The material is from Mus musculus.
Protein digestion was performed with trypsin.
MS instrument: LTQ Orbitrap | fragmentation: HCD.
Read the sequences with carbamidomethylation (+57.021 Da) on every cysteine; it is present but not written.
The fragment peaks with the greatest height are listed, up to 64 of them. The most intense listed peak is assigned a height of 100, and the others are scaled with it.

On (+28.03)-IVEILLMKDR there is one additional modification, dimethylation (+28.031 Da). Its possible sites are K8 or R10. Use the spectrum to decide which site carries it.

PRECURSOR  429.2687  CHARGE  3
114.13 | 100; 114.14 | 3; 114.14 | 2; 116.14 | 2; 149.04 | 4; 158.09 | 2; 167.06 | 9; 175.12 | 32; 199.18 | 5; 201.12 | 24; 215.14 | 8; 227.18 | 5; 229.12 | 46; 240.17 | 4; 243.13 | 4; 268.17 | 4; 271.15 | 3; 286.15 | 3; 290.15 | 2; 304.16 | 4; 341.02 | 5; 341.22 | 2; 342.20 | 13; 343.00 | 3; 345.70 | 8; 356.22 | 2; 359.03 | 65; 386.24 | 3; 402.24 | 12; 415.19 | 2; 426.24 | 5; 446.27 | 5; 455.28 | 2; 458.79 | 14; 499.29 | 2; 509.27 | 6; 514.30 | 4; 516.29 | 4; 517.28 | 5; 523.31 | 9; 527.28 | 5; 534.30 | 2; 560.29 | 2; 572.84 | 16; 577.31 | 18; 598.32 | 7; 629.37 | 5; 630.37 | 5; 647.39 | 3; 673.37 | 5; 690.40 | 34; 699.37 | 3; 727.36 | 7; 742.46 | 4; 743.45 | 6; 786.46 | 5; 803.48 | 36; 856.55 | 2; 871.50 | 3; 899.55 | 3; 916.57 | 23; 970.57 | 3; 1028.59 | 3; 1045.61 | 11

site: K8 | peptide: (+28.03)-IVEILLMK(+28.03)DR. Checked against y1 at 175.12 and y2 at 290.15: K8 fits, no fit for R10.

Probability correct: 0.90
Matched peaks: a1 (114.13) | y1-17 (158.09) | y1 (175.12) | internal IL-28 (199.18) | internal VE-28 (201.12) | internal EI-28 (215.14) | internal IL (227.18) | internal VE (229.12) | internal EI (243.13) | y2 (290.15) | internal VEI (342.20) | y5^2 (345.70) | internal EIL (356.22) | y6^2 (402.24) | y3 (446.27) | y7^2 (458.79) | y8^2 (523.31) | y4-17 (560.29) | y9^2 (572.84) | y4 (577.31) | y5-17 (673.37) | y5 (690.40) | y6-17 (786.46) | y6 (803.48) | y7-17 (899.55) | y7 (916.57) | y8 (1045.61)